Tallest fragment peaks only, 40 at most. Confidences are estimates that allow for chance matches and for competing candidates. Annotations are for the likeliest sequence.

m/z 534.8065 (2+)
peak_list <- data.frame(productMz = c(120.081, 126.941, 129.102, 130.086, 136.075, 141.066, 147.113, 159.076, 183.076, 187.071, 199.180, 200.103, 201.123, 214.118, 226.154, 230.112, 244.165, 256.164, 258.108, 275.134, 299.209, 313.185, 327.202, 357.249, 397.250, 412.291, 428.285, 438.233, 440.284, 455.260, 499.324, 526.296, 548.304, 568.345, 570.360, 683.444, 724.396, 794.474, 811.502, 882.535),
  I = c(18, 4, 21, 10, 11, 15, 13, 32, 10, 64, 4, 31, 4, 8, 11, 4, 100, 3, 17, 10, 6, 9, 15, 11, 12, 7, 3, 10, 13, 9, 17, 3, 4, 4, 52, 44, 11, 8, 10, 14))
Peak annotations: 129.102 = y1-H2O+, 130.086 = y1-NH3+, 147.113 = y1+, 159.076 = a2+, 187.071 = b2+, 200.103 = int(AQ), 214.118 = int(AAA), 226.154 = y2-H2O+, 230.112 = a3+, 244.165 = y2+, 256.164 = int(LAA), 258.108 = b3+, 313.185 = int(AQL), 327.202 = int(LAAA), 357.249 = y3+, 428.285 = y4+, 499.324 = y5+, 526.296 = parent-NH3++, 570.360 = y6+, 683.444 = y7+, 794.474 = y8-NH3+, 811.502 = y8+, 882.535 = y9+
Sequence: GEAQLAAAIPK - 0.99
Modified residues: none | Calculated mass: 1067.5975 Da | Precursor mass error: +0.9 ppm | Backbone bonds with an ion: 9 of 10 | Residues the ladder does not order: G1-E2

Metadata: Protease for the digest: trypsin. Fragment ions were generated by HCD.